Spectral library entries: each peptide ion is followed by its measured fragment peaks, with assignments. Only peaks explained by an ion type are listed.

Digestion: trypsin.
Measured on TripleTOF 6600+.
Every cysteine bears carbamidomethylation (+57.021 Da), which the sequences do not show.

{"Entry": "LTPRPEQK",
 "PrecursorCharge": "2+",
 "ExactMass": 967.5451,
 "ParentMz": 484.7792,
 "peakList": [[968.552,1000,"precursor"],[754.421,199,"y6"],[377.715,88,"y6^2"],[187.144,68,"a2"],[215.139,64,"b2"],[694.388,57,"b6"],[822.447,31,"b7"],[737.396,24,"y6-NH3"],[275.169,21,"y2"],[258.147,16,"y2-NH3"],[855.470,15,"y7"],[608.319,14,"internal PRPEQ"],[501.269,12,"y4"],[736.411,11,"y6-H2O"],[129.101,11,"y1-H2O"]]}
Reliability: 0.99

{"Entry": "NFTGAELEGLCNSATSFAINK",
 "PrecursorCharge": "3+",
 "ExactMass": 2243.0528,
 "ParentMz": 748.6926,
 "peakList": [[262.119,1000,"b2"],[780.425,722,"y7"],[679.369,714,"y6"],[938.497,714,"y9"],[261.155,571,"y2"],[851.448,571,"y8"],[1052.530,571,"y10"],[1212.561,439,"y11"],[129.102,429,"y1-H2O"],[363.168,429,"b3"],[1382.655,429,"y13"],[372.173,286,"internal ELE"],[374.244,286,"y3"],[445.185,286,"internal GLCN"],[445.269,286,"y4"],[1364.684,286,"y13-H2O"]]}
Reliability: 0.99

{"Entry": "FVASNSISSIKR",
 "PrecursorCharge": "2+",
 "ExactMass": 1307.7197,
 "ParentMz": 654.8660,
 "peakList": [[1062.596,1000,"y10"],[790.468,612,"y7"],[991.544,612,"y9"],[590.358,536,"y5"],[219.149,459,"a2"],[703.435,357,"y6"],[120.082,306,"imm(F)"],[904.529,306,"y8"],[175.120,230,"y1"],[318.177,153,"b3"],[496.274,153,"y9^2"],[1045.567,153,"y10-NH3"]]}
Reliability: 0.99

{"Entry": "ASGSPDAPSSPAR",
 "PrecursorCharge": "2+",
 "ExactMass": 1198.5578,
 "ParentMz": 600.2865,
 "peakList": [[897.439,1000,"y9"],[614.322,750,"y6"],[159.076,500,"b2"],[449.218,375,"y9^2"],[568.237,250,"b7-H2O"],[591.271,250,"precursor-H2O^2"],[984.475,146,"y10"],[343.162,125,"internal APSS"],[343.204,125,"y3"],[145.061,105,"internal SG"],[213.085,105,"internal PD"],[800.377,105,"y8"],[1007.450,105,"b12-H2O"],[1041.513,105,"y11"]]}
Reliability: 0.99